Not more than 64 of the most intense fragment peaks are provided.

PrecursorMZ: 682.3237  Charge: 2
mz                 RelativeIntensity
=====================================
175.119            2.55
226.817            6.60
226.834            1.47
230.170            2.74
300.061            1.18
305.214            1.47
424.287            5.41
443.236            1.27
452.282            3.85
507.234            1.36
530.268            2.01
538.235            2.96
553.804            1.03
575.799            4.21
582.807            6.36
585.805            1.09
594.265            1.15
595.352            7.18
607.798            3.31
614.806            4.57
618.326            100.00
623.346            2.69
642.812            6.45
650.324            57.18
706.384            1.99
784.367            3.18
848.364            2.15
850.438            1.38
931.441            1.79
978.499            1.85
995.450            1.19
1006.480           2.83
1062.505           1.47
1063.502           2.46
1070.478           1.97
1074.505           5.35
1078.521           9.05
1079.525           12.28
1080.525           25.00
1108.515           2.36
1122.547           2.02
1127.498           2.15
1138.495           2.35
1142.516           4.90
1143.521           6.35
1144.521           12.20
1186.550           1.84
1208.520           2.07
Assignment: [TMTpro]-FGNM[Oxidation]SGQM[Oxidation]R (prob. 0.90)
Modifications: a TMTpro tag on the N-terminus, oxidation on M4 and oxidation on M8
Formula: C49[13C]7H91N15[15N]2O18S2
Calculated mass: 1362.6345 Da
Cleavages seen: 5 of 8
Neutral mass: 1362.633 Da
Residues whose order the peaks leave open: G2-N3, G6-M8
Marked peaks:
parent-CH4SO++ 650.32
a3 595.35
a1 424.29
b1 452.28
b3 623.35
y1 175.12
y8-CH4SO 848.36
y5-CH4SO 530.27
b4-CH4SO 706.38
b7-CH4SO 978.50
cleaved tag 305.21
b6-CH4SO 850.44
y4 507.23
y4-CH4SO 443.24
y5 594.27

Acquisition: The peptides result from digestion with trypsin. MS used: Orbitrap Fusion Lumos.